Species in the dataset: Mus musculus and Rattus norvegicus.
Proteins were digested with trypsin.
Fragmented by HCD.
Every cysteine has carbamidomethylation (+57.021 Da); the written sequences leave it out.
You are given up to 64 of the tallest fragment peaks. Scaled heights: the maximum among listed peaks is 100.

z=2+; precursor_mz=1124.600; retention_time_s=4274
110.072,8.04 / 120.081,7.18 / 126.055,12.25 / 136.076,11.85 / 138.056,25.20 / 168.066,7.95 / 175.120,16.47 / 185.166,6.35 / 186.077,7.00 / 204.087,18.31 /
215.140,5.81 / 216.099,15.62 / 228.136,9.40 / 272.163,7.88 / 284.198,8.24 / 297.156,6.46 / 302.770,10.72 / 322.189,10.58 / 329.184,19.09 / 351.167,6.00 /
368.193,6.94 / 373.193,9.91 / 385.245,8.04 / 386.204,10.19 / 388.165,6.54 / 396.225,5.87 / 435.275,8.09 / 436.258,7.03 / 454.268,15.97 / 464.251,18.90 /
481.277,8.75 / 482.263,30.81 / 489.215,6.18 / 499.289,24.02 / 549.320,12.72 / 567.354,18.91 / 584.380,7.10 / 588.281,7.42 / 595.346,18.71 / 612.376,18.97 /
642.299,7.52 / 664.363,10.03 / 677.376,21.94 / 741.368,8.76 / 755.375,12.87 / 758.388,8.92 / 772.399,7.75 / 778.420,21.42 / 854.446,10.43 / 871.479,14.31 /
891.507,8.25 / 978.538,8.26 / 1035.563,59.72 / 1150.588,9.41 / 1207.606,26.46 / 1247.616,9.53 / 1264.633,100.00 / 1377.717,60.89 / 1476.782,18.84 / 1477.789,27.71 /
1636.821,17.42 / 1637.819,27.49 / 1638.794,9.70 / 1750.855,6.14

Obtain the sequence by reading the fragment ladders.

The precursor has m/z 1124.600 and charge 2+, which gives a neutral mass of 2247.185 Da.

The y ions, taken from the C-terminus, build up from water plus a proton (19.018):
y1 175.120: +156.102 = R
y2 322.189: +147.069 = F
y3 435.275: +113.086 = L/I
y4 549.320: +114.045 = N
y 677.376: +128.056 = a gap consistent with Q, or A + G
y 778.420: +101.044 = T
y 891.507: +113.087 = L/I
y 978.538: +87.031 = S
y 1035.563: +57.025 = G
y 1150.588: +115.025 = D
y 1207.606: +57.018 = G
y 1264.633: +57.027 = G
y 1377.717: +113.084 = L/I
y 1476.782: +99.065 = V
y 1636.821: +160.039 = C(+57.02)
Between the last y ion and the whole peptide (MH+): 611.37 = unidentified residues

b ladder as read from the N-terminus, with a proton (1.007) as the base:
b 284.198: +283.191 = unidentified residues
b 385.245: +101.047 = T
b 499.289: +114.044 = N
b 612.376: +113.087 = L/I
b 772.399: +160.023 = C(+57.02)
b 871.479: +99.080 = V

From these steps alone: {283.191}TNLCVLGGDGSLT{128.056}NLFR. Read L as L or I.

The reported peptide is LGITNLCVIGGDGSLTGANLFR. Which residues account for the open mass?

283.191: LGI, 283.190 by calculation
128.056: GA, 128.059 by calculation
Total: 2247.168 Da calculated, 2247.185 Da from the precursor.

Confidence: firm
Peak annotations: 175.120 is y1 | 322.189 is y2 | 435.275 is y3 | 549.320 is y4 | 677.376 is y6 | 778.420 is y7 | 891.507 is y8 | 978.538 is y9 | 1035.563 is y10 | 1150.588 is y11 | 1207.606 is y12 | 1264.633 is y13 | 1377.717 is y14 | 1476.782 is y15 | 1636.821 is y16 | 284.198 is b3 | 385.245 is b4 | 499.289 is b5 | 612.376 is b6 | 772.399 is b7 | 871.479 is b8 | 1247.616 is y13-NH3 | 481.277 is b5-H2O | 482.263 is b5-NH3 | 595.346 is b6-NH3 | 755.375 is b7-NH3 | 854.446 is b8-NH3 | 584.380 is a6 | 215.140 is IT internal | 216.099 is TN internal | 228.136 is NL internal | 272.163 is GIT internal | 329.184 is ITN internal | 373.193 is LCV internal | 386.204 is GITN internal | 388.165 is NLC internal | 489.215 is TNLC internal | 120.081 is imm(F) | 1477.789 is y15 13C | 1637.819 is y16 13C